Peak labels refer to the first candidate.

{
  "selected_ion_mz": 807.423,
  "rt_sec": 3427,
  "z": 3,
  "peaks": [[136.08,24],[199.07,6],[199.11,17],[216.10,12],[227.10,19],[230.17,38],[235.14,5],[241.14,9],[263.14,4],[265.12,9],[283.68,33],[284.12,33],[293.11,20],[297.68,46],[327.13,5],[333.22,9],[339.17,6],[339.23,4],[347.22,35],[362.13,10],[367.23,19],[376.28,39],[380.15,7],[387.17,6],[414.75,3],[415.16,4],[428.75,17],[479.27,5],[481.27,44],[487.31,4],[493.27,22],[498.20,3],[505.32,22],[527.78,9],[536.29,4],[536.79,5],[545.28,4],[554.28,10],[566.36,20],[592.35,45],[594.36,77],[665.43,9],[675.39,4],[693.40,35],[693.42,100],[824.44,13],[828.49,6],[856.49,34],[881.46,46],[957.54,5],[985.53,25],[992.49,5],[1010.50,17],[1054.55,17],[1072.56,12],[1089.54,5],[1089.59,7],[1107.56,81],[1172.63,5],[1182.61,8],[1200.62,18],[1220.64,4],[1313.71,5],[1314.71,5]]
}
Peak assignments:
  376.28 y_1+
  505.32 y_2+
  592.35 y_3+
  693.40 y_4+
  824.44 y_5+
  881.46 y_6+
  1010.50 y_7+
  1107.56 y_8+
  554.28 y_8++
  1220.64 y_9+
  367.23 b_1+
  481.27 b_2+
  241.14 b_2++
  594.36 b_3+
  297.68 b_3++
  693.42 b_4+
  347.22 b_4++
  856.49 b_5+
  428.75 b_5++
  985.53 b_6+
  493.27 b_6++
  1072.56 b_7+
  536.79 b_7++
  1200.62 b_8+
  1313.71 b_9+
  487.31 y_2-H2O+
  675.39 y_4-H2O+
  992.49 y_7-H2O+
  1089.54 y_8-H2O+
  545.28 y_8-H2O++
  1054.55 b_7-H2O+
  527.78 b_7-H2O++
  1182.61 b_8-H2O+
  339.23 a_1+
  566.36 a_3+
  665.43 a_4+
  828.49 a_5+
  957.54 a_6+
  1172.63 a_8+
  199.11 internal-PE-CO
  216.10 internal-SQ
  227.10 internal-PE
  235.14 internal-VY-CO
  263.14 internal-VY
  265.12 internal-YE-CO
  284.12 internal-PEG
  293.11 internal-YE
  362.13 internal-YES-H2O
  380.15 internal-YES
  415.16 internal-PEGM
  136.08 immonium Y
  230.17 intact tag
  1314.71 b_9+ iso1
Putative IDs: {"(+229.16)-HNIVYESQLPEGMTSEK(+229.16)": "99%"}
Modified residues: a TMT 6/10/11-plex tag on the N-terminus and a TMT 6/10/11-plex tag on K17
Theoretical neutral mass: 2419.2459 Da
Matched intensity: 93%
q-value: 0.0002

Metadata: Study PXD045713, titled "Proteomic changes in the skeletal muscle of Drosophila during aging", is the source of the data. Species sampled: Drosophila melanogaster. Experimental condition: run type: fraction series; strain: w1118; material: thorax (skeletal muscle), male; mixed conditions: age 1 week and 8 weeks; fraction: 12. Enzyme: trypsin. Data were collected with HCD fragmentation on Orbitrap Fusion.